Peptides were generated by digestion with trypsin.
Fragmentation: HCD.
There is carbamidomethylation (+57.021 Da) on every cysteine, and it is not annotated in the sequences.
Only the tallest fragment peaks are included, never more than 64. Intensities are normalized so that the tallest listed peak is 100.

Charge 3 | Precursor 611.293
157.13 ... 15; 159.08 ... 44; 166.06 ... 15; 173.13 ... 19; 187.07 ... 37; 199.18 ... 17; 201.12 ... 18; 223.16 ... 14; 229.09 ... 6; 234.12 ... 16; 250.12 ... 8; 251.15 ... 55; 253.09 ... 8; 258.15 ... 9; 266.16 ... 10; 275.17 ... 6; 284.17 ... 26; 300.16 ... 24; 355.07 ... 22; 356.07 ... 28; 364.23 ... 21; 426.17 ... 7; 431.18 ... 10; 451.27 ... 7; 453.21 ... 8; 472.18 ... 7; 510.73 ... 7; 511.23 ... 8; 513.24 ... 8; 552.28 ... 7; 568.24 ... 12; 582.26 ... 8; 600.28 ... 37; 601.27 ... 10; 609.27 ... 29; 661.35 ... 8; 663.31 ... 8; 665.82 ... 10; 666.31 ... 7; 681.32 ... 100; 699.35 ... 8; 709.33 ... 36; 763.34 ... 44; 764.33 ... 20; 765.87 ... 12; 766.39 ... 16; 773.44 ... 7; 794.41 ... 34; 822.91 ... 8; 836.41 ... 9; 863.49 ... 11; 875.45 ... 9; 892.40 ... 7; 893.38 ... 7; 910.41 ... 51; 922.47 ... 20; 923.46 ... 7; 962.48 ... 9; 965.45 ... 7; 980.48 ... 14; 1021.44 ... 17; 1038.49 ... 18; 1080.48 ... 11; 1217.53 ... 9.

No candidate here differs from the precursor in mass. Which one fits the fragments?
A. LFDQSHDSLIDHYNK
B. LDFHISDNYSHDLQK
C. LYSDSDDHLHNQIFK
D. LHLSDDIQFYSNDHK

Answer: D
The counts of b and y ions that match are 0 for A, 2 for B, 0 for C and 11 for D.

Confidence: 99%
Matched peaks:
ion	m/z
b6	681.32
b2	251.15
y7	910.41
y6	763.34
y5	600.28
b7	794.41
y2	284.17
b3	364.23
b8	922.47
internal LS-CO	173.13
internal LS	201.12
y8-NH3	1021.44
a2	223.16
y2-H2O	266.16
internal LSDD	431.18
y5-H2O	582.26
b6-H2O	663.31
internal DH	253.09
y8-NH3^2	511.23
internal HLSD	453.21
y4	513.24
internal IQFY	552.28
b4	451.27
y7-H2O	892.40
y8-H2O^2	510.73
y7-NH3	893.38